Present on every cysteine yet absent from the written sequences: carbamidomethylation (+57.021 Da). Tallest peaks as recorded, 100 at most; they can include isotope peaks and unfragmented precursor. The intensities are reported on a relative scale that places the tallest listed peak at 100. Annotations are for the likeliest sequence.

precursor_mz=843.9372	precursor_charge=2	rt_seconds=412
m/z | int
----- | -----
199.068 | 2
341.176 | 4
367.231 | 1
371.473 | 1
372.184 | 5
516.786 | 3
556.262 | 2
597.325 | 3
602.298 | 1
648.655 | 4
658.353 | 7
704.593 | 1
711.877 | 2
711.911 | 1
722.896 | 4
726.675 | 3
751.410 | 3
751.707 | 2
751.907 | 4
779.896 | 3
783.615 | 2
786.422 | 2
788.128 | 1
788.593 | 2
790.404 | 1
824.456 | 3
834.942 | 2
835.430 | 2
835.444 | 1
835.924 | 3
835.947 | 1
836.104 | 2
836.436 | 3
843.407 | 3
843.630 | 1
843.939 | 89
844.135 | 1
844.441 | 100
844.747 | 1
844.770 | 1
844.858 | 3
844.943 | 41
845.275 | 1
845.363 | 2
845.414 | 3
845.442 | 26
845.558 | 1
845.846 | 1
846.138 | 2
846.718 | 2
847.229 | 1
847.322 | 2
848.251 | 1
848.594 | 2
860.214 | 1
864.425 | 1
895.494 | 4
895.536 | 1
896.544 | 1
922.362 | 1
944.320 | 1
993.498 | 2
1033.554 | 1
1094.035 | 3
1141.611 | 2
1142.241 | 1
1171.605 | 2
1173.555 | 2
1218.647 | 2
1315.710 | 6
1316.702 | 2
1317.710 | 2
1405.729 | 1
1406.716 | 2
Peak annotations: 597.33 [y5], 824.46 [y7], 895.49 [y8], 516.79 [y9^2+], 1218.65 [y11], 1315.71 [y12], 658.35 [y12^2+], 786.42 [y15^2+], 372.18 [b4], 556.26 [b6], 834.94 [prec-H2O^2+], 835.43 [prec-NH3^2+], 843.94 [prec^2+], 835.44 [prec-H2O^2+ M+1], 835.95 [prec-H2O^2+ M+2], 844.44 [prec^2+ M+1], 1316.70 [y12 M+1], 1317.71 [y12 M+2]
Suggested sequence: DAGKPSVHAQVAELHK (very strong)
Molecular formula: C73H119N23O23

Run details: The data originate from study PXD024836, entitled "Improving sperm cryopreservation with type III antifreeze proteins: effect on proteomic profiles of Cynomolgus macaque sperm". Sample conditions: organism: Macaca fascicularis; material: sperm. Protease used: trypsin. Acquired on timsTOF Pro.